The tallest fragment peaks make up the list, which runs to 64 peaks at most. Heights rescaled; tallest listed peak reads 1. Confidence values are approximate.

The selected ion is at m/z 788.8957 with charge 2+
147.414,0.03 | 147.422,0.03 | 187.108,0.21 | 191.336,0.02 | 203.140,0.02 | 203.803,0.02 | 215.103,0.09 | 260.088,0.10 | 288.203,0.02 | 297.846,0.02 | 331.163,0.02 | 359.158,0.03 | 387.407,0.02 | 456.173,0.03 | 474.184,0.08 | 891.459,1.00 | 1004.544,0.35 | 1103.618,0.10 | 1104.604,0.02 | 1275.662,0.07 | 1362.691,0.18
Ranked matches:
1) DVSGDVLPTFEELR	secure, 99%
PTMs: none
Explained intensity: 93%
Bond coverage: 7 of 13
Precursor neutral mass: 1575.777 Da
Residues whose order the peaks leave open: D1-V2, P8-E12, L13-R14
Fragment matches: 288.203: y2 | 891.459: y7 | 1004.544: y8 | 1103.618: y9 | 1275.662: y11 | 1362.691: y12 | 215.103: b2 | 359.158: b4 | 474.184: b5 | 456.173: b5-H2O | 187.108: a2 | 331.163: a4 | 260.088: internal-SGD

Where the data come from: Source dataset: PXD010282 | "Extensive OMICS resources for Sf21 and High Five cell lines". Organisms in this study: Spodoptera frugiperda and Trichoplusia ni. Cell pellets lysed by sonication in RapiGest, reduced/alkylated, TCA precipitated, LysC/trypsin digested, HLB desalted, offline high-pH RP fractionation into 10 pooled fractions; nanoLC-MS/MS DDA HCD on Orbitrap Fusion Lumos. Experimental condition: strain: High Five; material: cells; extract: tryptic peptides, high pH reversed-phase prefractionated; method: MaxQuant Andromeda peak list, HCD FTMS. Proteolysis was carried out with trypsin. The software merged each recognised isotope cluster into one peak at charge 1.